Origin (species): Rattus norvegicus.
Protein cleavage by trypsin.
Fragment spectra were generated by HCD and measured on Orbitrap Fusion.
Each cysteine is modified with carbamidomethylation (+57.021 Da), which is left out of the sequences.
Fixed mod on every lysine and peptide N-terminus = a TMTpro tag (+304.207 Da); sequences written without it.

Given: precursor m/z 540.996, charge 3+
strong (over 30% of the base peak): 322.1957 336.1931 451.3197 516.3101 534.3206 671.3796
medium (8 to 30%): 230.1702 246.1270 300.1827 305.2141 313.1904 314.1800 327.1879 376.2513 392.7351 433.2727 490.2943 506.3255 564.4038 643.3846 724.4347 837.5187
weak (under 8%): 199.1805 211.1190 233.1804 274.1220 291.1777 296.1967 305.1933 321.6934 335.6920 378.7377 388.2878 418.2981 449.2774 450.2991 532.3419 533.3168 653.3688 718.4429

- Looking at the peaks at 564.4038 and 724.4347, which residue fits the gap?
  A gap of 160.0309 fits cysteine (C) with carbamidomethylation, residue mass 160.0306.

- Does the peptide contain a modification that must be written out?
  Modifications to report: none.

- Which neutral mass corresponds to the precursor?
  1619.966 Da, where the mass equals 3 times (m/z − 1.00728).

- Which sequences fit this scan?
  AGTHILCIK, probability 99%

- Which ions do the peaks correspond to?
  * 246.1270 = int LC-28
* 274.1220 = int LC
* 305.2141 = cleaved tag
* 327.1879 = b4-18^2
* 336.1931 = b4^2
* 376.2513 = b1
* 392.7351 = b5^2
* 433.2727 = b2
* 449.2774 = b6^2
* 451.3197 = y1
* 506.3255 = a3
* 516.3101 = b3-18
* 534.3206 = b3
* 564.4038 = y2
* 643.3846 = a4
* 653.3688 = b4-18
* 671.3796 = b4
* 724.4347 = y3
* 837.5187 = y4

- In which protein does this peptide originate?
  Pyruvate carboxylase, mitochondrial (Pc, P52873), residues 733 to 741.